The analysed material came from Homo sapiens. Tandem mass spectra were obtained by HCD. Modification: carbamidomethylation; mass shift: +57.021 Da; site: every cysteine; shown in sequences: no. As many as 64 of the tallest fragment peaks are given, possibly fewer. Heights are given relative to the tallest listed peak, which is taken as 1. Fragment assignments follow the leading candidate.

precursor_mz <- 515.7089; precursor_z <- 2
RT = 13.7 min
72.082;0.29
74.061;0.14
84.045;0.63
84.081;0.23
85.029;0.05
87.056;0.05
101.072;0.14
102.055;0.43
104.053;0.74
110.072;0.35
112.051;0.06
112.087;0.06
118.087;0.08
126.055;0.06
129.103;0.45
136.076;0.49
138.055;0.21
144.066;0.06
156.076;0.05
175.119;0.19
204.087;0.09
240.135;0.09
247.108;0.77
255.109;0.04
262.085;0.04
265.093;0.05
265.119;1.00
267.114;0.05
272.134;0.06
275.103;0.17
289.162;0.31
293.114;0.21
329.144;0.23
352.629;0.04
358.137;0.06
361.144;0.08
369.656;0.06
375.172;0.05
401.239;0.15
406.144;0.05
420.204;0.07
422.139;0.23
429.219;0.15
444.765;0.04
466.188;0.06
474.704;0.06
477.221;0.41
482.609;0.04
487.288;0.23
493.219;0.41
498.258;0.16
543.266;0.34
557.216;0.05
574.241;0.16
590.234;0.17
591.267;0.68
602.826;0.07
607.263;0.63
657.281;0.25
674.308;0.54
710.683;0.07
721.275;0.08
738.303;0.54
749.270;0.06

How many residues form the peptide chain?
The peptide has 8 residues.

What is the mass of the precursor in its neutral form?
1029.403 Da, from (m/z − 1.00728) × 2.

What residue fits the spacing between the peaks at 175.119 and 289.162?
Spacing 114.043 -> asparagine (N), residue mass 114.043.

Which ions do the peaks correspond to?
175.119 is y1 +R, 289.162 is y2 +N, 420.204 is y3 +M, 477.221 is y4 +G, 591.267 is y5 +N, 738.303 is y6 +M(ox), 369.656 is y6^2+, 293.114 is b2 +EY, 272.134 is y2-NH3, 574.241 is y5-NH3, 674.308 is y6-CH4SO, 721.275 is y6-NH3, 361.144 is y6-NH3^2+, 275.103 is b2-H2O, 422.139 is b3-H2O, 102.055 is a1, 265.119 is a2, 262.085 is int M(ox)N, 84.045 is immonium E-H2O, 87.056 is immonium N, 104.053 is immonium M, 112.087 is immonium R-NH3, 136.076 is immonium Y

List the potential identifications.
EYM(ox)NGMNR 0.90 or EYMNGM(ox)NR 0.10